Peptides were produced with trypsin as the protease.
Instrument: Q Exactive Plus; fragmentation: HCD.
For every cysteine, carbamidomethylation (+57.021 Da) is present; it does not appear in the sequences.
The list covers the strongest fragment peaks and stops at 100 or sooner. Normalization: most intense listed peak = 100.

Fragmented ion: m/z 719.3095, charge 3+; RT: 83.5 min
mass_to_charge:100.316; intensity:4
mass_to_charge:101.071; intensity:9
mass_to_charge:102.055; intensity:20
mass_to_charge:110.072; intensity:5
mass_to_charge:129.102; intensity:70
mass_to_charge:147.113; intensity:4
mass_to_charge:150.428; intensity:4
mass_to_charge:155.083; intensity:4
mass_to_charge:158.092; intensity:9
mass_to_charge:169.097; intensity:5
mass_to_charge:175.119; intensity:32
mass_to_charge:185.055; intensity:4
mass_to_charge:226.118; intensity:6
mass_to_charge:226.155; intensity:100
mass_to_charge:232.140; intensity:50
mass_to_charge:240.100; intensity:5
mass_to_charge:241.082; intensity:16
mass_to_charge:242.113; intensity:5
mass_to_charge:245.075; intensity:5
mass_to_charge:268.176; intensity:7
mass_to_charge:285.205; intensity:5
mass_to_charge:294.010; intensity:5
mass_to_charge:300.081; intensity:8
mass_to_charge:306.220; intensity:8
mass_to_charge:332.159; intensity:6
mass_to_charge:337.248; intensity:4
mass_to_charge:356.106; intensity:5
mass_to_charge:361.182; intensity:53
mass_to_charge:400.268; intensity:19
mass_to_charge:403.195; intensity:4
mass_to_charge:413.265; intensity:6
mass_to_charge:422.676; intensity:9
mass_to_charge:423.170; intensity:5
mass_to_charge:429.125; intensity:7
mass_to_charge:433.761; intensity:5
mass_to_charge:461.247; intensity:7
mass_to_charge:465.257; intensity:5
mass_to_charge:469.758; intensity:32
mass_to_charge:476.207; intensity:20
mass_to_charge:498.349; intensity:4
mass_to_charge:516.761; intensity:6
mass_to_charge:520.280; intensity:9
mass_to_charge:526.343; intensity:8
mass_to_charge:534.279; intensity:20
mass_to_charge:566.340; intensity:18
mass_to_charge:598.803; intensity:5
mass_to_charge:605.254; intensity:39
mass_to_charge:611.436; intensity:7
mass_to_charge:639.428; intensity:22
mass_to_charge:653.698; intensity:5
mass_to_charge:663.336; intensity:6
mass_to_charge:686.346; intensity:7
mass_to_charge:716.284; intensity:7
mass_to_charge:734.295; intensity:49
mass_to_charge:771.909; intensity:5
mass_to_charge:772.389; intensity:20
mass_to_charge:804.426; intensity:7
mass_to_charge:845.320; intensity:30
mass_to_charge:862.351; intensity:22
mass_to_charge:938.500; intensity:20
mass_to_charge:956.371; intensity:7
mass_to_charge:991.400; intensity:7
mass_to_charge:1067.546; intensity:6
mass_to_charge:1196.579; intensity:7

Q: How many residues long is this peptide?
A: It has 17 residues.

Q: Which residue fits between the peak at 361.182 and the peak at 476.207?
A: A gap of 115.025 fits aspartate (D), residue mass 115.027.

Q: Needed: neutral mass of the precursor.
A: Multiplying (m/z − 1.00728) by 3 gives a neutral mass of 2154.907 Da.

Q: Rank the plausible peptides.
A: KRQLLDS[Phospho]DEEQEEDEGR
Estimated confidence: confident, 99%

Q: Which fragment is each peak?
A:
* 101.07 = Q immonium
* 102.06 = E immonium
* 158.09 = y1-NH3
* 175.12 = y1
* 232.14 = y2
* 245.08 = int(DE)
* 268.18 = b2-NH3
* 285.21 = b2
* 361.18 = y3
* 413.27 = b3
* 422.68 = y7-H2O^2
* 423.17 = y7-NH3^2
* 469.76 = b8-H3PO4^2
* 476.21 = y4
* 498.35 = a4
* 526.34 = b4
* 534.28 = b9-H3PO4^2
* 598.80 = b10-H3PO4^2
* 605.25 = y5
* 611.44 = a5
* 639.43 = b5
* 716.28 = y6-H2O
* 734.30 = y6
* 845.32 = y7-NH3
* 862.35 = y7
* 938.50 = b8-H3PO4
* 991.40 = y8
* 1067.55 = b9-H3PO4
* 1196.58 = b10-H3PO4

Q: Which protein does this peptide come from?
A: Protein timeless homolog (TIMELESS, Q9UNS1), residues 1167 to 1183.

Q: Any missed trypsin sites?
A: 2 (after K1 and R2).